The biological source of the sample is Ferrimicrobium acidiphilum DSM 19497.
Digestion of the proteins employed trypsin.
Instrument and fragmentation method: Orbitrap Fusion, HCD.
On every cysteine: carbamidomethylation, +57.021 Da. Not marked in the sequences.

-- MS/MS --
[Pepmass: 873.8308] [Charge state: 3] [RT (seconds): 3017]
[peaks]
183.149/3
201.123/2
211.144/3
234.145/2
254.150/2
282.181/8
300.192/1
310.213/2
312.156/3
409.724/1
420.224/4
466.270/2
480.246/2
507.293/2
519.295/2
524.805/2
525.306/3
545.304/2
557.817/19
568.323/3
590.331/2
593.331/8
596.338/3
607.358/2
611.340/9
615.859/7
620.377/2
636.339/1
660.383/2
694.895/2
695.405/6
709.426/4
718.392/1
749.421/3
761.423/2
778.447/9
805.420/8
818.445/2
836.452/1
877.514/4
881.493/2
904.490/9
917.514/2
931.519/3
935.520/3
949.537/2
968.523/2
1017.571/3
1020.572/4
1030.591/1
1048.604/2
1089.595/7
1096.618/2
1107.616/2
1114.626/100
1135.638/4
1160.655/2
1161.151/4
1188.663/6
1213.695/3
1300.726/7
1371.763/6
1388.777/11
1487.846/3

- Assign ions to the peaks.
  183.149 = int PL-CO; 201.123 = b2; 211.144 = int PL; 234.145 = y2; 282.181 = b3-H2O; 300.192 = b3; 310.213 = int VPL; 312.156 = int VPD; 420.224 = y3; 519.295 = y4; 525.306 = int PLNLS; 557.817 = y10++; 590.331 = y5; 593.331 = b6-H2O; 596.338 = int PIVSQA; 611.340 = b6; 636.339 = int PDVPLN; 718.392 = y6; 805.420 = y7; 904.490 = y8; 917.514 = b9-H2O; 935.520 = b9; 1017.571 = y9; 1030.591 = b10-H2O; 1048.604 = b10; 1096.618 = y10-H2O; 1114.626 = y10; 1135.638 = b11; 1160.655 = y22++; 1161.151 = y22++ 13C; 1213.695 = y11; 1300.726 = y12; 1371.763 = y13; 1388.777 = b14-H2O; 1487.846 = b15-H2O

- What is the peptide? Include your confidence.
  LSVPDVPLNLSLASVPIVSQAVWSK
Est. probability: 99%

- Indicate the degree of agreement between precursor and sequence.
  m/z (calc) = 873.8301; error = +0.9 ppm.

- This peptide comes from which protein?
  Oligopeptide-binding protein AppA (appA2, A0A0D8FSY8), residues 169 to 193.

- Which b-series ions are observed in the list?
  b2, b3, b6, b9, b10 and b11.

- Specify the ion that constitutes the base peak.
  The peak at m/z 1114.626 is the ion y10, which here means the last 10 residues (PIVSQAVWSK), charge 1+.